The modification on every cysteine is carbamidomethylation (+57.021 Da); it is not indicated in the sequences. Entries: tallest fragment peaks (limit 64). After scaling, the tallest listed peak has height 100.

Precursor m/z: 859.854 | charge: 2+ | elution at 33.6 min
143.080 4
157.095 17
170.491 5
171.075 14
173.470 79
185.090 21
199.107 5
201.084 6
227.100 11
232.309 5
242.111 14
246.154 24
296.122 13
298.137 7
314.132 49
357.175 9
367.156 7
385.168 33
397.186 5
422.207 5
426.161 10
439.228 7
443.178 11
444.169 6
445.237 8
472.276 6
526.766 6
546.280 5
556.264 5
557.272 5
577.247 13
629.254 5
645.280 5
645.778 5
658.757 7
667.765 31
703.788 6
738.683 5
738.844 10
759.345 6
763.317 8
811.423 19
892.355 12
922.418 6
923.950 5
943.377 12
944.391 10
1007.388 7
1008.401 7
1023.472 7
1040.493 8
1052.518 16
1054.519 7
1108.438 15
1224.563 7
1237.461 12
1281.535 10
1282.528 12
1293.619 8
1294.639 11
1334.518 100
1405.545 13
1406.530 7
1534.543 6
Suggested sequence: SPEAPETDEADSEDAR
Match confidence: 99%
Elemental formula: C67H103N19O34; Monoisotopic mass: 1717.6915 Da; Cleavages seen: 10 of 15; Residues whose order the peaks leave open: S1-P2, A10-D11, S12-D14, A15-R16
Matched peaks: 246.15 [y2]; 577.25 [y5]; 763.32 [y7]; 892.36 [y8]; 1007.39 [y9]; 1108.44 [y10]; 1237.46 [y11]; 1334.52 [y12]; 667.77 [y12^2]; 1405.55 [y13]; 185.09 [b2]; 314.13 [b3]; 385.17 [b4]; 658.76 [y12-H2O^2]; 296.12 [b3-H2O]; 367.16 [b4-H2O]; 157.10 [a2]; 357.18 [a4]; 199.11 [PE-CO internal]; 201.08 [EA internal]; 227.10 [PE internal]; 298.14 [PEA internal]

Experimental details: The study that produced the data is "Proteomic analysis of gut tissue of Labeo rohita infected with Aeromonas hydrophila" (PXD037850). Derived from Labeo rohita. The sample: material: intestine tissue; treatment: vehicle (PBS injection); time: 48 hours post infection. Digestion: trypsin. MS instrument: Orbitrap Fusion | fragmentation: HCD.